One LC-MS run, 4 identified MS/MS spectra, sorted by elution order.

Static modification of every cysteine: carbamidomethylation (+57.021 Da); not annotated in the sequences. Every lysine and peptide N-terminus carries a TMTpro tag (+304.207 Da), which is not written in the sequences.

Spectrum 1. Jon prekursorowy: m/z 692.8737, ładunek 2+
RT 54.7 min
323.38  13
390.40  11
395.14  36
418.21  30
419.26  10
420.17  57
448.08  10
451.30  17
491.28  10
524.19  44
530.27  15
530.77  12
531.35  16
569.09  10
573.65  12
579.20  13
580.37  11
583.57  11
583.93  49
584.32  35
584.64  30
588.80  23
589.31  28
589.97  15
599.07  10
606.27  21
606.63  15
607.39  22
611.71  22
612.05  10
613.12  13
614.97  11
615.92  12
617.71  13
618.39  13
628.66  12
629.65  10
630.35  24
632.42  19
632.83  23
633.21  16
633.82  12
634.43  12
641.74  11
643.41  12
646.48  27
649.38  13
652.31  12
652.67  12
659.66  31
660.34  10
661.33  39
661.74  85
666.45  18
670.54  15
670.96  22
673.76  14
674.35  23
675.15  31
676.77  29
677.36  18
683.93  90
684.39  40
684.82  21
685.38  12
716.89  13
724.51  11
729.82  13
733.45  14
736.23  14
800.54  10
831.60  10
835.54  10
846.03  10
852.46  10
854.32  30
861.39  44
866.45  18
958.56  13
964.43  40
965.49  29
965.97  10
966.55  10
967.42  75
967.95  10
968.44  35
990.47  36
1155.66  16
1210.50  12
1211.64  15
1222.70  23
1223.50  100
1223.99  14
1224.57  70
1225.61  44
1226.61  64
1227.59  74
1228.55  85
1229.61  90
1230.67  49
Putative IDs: {"IISNEEGYR": "fairly high"}
PTMs: only the fixed ones; Elemental formula: C54[13C]7H98N14[15N]2O20; Cleavages seen: 6 of 8; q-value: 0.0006; Precursor neutral mass: 1383.733 Da; Order not fixed by the main ion series: N4-E5, G7-Y8
Ion assignments: 683.93 (prec-H2O++) | 967.42 (y8) | 524.19 (y4) | 861.39 (b5) | 395.14 (y3) | 990.47 (b6) | 854.32 (y7) | 418.21 (b1) | 531.35 (b2) | 618.39 (b3) | 1210.50 (b8) | 419.26 (b1 M+1)

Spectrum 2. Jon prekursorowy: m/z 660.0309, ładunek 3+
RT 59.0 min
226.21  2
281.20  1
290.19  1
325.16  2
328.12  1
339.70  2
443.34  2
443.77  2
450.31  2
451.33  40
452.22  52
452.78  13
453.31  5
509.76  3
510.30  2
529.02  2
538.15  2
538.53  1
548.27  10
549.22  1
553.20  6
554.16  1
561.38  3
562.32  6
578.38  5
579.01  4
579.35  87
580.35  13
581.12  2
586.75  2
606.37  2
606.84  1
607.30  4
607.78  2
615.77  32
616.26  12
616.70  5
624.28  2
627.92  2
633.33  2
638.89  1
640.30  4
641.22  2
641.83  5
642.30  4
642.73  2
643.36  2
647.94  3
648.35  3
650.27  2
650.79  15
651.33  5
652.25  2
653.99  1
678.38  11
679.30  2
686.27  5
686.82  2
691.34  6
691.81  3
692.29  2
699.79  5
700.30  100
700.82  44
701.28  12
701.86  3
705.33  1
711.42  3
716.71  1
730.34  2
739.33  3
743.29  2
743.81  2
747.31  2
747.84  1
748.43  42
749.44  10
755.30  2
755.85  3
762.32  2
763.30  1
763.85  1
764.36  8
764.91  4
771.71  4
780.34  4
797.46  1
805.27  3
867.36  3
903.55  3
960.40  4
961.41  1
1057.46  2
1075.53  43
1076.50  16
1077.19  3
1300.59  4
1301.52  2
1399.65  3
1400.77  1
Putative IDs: {"QDLSPDDPQVQK": "high"}
PTMs: only the fixed ones; Elemental formula: C73[13C]14H142N18[15N]4O29; Cleavages seen: 8 of 11; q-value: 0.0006; Precursor neutral mass: 1977.071 Da; Order not fixed by the main ion series: Q1-D2, L3-S4, P5-D6
Ion assignments: 700.30 (b10++) | 579.35 (y2) | 452.22 (y5++) | 1075.53 (b7) | 748.43 (b4) | 451.33 (y1) | 615.77 (y8++) | 1076.50 (b7 M+1) | 580.35 (y2 M+1) | 678.38 (y3) | 749.44 (b4 M+1) | 548.27 (b2) | 691.34 (b10-H2O++) | 562.32 (y2-NH3) | 641.83 (b9-H2O++) | 1300.59 (b9) | 960.40 (b6) | 561.38 (y2-H2O) | 903.55 (y5) | 509.76 (y6++) | 1399.65 (b10) | 633.33 (a3) | 339.70 (y3++) | 586.75 (b8++) | 679.30 (y3 M+1) | 1301.52 (b9 M+1) | 549.22 (b2 M+1) | 961.41 (b6 M+1) | 1400.77 (b10 M+1)

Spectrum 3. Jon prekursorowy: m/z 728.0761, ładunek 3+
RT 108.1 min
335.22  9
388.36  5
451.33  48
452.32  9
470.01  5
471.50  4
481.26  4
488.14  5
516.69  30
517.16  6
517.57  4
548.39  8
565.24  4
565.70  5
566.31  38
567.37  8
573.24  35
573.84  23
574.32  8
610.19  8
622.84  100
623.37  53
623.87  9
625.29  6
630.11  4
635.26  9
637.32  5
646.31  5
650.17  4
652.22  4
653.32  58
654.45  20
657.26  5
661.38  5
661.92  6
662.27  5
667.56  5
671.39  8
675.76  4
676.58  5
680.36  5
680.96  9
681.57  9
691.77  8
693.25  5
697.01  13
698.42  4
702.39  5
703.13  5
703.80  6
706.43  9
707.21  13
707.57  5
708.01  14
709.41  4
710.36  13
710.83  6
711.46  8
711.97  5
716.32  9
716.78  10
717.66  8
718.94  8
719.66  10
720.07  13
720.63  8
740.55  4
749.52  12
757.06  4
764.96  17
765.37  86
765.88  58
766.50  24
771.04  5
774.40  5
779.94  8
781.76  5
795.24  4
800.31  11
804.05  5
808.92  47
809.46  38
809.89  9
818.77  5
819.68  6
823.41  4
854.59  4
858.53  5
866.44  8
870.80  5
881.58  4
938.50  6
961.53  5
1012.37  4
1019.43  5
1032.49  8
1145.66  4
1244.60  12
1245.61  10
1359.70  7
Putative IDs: {"DLADELALVDVASDK": "high"}
PTMs: only the fixed ones; Elemental formula: C83[13C]14H162N18[15N]4O33; Cleavages seen: 8 of 14; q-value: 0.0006; Taxon: Macaca mulatta; Precursor neutral mass: 2181.206 Da; Order not fixed by the main ion series: D1-L6, V11-A12
Ion assignments: 622.84 (b9++) | 765.37 (b12++) | 653.32 (y3) | 451.33 (y1) | 808.92 (b13++) | 566.31 (y2) | 573.24 (b8++) | 516.69 (b7++) | 654.45 (y3 M+1) | 1244.60 (b9) | 1245.61 (b9 M+1) | 452.32 (y1 M+1) | 635.26 (y3-H2O) | 706.43 (y4-H2O) | 1032.49 (b7) | 567.37 (y2 M+1) | 866.44 (b14++) | 671.39 (b10-H2O++) | 548.39 (y2-H2O) | 1359.70 (b10) | 938.50 (y6) | 961.53 (b6) | 680.36 (b10++) | 823.41 (y5) | 1145.66 (b8)

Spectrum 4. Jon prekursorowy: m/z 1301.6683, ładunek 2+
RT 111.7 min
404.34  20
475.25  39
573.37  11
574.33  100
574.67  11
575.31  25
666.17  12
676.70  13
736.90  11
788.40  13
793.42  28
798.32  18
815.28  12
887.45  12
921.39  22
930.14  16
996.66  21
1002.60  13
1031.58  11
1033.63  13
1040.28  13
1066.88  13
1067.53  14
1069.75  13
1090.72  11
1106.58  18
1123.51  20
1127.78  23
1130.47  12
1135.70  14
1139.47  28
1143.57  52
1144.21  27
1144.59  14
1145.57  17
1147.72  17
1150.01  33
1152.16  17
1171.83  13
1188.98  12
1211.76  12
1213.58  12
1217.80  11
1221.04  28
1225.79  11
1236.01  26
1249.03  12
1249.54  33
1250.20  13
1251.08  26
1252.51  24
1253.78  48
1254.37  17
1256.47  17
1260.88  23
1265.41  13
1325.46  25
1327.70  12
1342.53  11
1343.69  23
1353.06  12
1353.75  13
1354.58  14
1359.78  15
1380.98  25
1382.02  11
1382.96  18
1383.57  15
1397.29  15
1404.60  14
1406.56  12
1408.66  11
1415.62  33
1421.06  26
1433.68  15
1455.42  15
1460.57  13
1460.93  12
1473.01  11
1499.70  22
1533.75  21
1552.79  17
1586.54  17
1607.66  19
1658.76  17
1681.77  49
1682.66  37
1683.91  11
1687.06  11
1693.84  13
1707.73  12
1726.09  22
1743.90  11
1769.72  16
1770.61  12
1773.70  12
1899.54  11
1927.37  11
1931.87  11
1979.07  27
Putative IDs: {"VAVPYSPAVGVDFELESFSER": "fairly high"}
PTMs: only the fixed ones; Elemental formula: C113[13C]7H181N25[15N]2O37; Cleavages seen: 7 of 20; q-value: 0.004; Precursor neutral mass: 2601.322 Da; Order not fixed by the main ion series: Y5-S6, P7-D12, E14-R21
Ion assignments: 574.33 (b3) | 1143.57 (y9) | 1681.77 (y15) | 475.25 (b2) | 1682.66 (y15 M+1) | 921.39 (b6) | 996.66 (y8) | 404.34 (b1) | 1931.87 (y17)

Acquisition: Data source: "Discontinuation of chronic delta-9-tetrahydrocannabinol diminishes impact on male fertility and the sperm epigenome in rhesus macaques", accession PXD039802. Species sampled: Macaca mulatta. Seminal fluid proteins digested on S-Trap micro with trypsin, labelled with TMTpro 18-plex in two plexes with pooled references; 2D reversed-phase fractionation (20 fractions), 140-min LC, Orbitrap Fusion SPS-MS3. Peptides were generated by digestion with trypsin. Instrument | Orbitrap Fusion. Expect fragment mass errors of up to 0.5 m/z.